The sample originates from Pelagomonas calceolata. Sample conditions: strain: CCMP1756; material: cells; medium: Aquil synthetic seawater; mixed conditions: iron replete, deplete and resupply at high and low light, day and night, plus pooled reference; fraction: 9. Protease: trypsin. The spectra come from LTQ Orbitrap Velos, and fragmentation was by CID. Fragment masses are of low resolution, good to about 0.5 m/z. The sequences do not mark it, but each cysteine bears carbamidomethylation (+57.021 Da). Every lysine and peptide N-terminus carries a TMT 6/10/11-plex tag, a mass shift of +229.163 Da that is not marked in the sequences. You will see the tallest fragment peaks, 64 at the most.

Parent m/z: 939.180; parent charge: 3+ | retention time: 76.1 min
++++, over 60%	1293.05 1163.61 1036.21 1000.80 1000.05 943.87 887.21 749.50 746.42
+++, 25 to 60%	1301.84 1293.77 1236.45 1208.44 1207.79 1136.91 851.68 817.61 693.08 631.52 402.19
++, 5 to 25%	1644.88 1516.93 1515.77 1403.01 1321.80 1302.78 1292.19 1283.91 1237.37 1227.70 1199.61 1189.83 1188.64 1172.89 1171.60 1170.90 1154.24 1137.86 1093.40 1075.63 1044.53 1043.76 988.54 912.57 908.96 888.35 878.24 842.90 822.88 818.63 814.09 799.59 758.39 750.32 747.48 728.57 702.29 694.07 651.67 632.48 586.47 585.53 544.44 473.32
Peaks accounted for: 402.19 is y4; 473.32 is y5 +A; 544.44 is y6 +A; 631.52 is y7 +S; 746.42 is y8 +D; 817.61 is y9 +A; 1043.76 is y11 +LL; 1171.60 is y13 +GA; 988.54 is b8; 1075.63 is b9 +S; 1188.64 is b10 +L; 1301.84 is b11 +L; 1403.01 is b12 +T; 702.29 is b12++; 1515.77 is b13 +L; 1644.88 is b14 +E; 822.88 is b14++; 851.68 is b15++ +G; 887.21 is b16++ +A; 943.87 is b17++ +L; 1000.05 is b18++ +L; 1093.40 is b20++ +AD; 1136.91 is b21++ +S; 1207.79 is b23++ +AA; 1236.45 is b24++ +G; 1293.05 is b25++ +L; 728.57 is y8-H2O; 799.59 is y9-H2O; 912.57 is y10-H2O; 1170.90 is b10-H2O; 814.09 is b14-H2O++; 878.24 is b16-H2O++; 632.48 is y7 isotope; 747.48 is y8 isotope; 818.63 is y9 isotope; 1189.83 is b10 isotope; 1302.78 is b11 isotope; 1516.93 is b13 isotope
Likeliest peptide: GITSVDDASLLTLEGALLADSAAGLGR (almost certain)
Modifications: only the fixed ones | Formula: C118[13C]4H208N31[15N]O43 | Backbone bonds with an ion: 18 of 26 | Protein: ACT domain-containing protein (PCAL00307_LOCUS16441, A0A7S4A1U3) | Position in protein: 401-427 | Taxon: Pelagomonas calceolata | Measured neutral mass: 2814.518 Da | Order taken from the database: G1-A8, G26-R27